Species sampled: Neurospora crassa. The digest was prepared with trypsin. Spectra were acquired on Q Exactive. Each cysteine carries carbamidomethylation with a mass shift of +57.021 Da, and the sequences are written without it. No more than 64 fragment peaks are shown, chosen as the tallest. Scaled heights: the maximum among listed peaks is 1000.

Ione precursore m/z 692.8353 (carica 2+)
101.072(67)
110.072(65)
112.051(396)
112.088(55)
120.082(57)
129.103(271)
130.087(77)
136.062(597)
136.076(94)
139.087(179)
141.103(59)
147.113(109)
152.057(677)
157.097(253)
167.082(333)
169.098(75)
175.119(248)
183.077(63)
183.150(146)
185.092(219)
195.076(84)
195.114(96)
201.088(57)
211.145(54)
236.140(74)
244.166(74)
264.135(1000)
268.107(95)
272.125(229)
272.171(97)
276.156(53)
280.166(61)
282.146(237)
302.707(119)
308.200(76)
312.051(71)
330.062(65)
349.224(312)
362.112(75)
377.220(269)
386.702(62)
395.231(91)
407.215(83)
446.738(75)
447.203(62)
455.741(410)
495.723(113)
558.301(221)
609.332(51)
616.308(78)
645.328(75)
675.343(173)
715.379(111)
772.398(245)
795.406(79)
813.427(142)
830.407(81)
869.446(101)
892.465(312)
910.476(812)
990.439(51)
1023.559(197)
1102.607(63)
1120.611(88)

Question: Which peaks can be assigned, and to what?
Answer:
* 101.072 = Q immonium
* 112.088 = R-NH3 immonium
* 141.103 = int(PA-CO)
* 157.097 = int(SP-CO)
* 167.082 = b2-H3PO4
* 169.098 = int(PA)
* 175.119 = y1
* 183.150 = int(PL-CO)
* 185.092 = int(SP)
* 195.114 = int(PP)
* 211.145 = int(PL)
* 264.135 = b3-H3PO4
* 272.125 = int(SPS)
* 362.112 = b3
* 377.220 = b4-H3PO4
* 407.215 = y8 2+
* 446.738 = y9-H2O 2+
* 455.741 = y9 2+
* 558.301 = y5
* 609.332 = y12 2+
* 645.328 = y6
* 795.406 = y8-H2O
* 813.427 = y8
* 892.465 = y9-H2O
* 910.476 = y9
* 1023.559 = y10
* 1102.607 = y11-H2O
* 1120.611 = y11

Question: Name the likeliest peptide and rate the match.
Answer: S(+79.97)PPLPPASPSAQR
Match confidence: very strong

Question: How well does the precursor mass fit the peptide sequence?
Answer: Computed m/z 692.8347, giving +0.9 ppm error.

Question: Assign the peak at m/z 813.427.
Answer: m/z 813.427 corresponds to y8, i.e. the last 8 residues (PASPSAQR), charge 1+.

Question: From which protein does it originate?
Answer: SH3 domain-containing protein (NCU07012, Q7S8D4), residues 699 to 711.

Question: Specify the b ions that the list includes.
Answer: b3.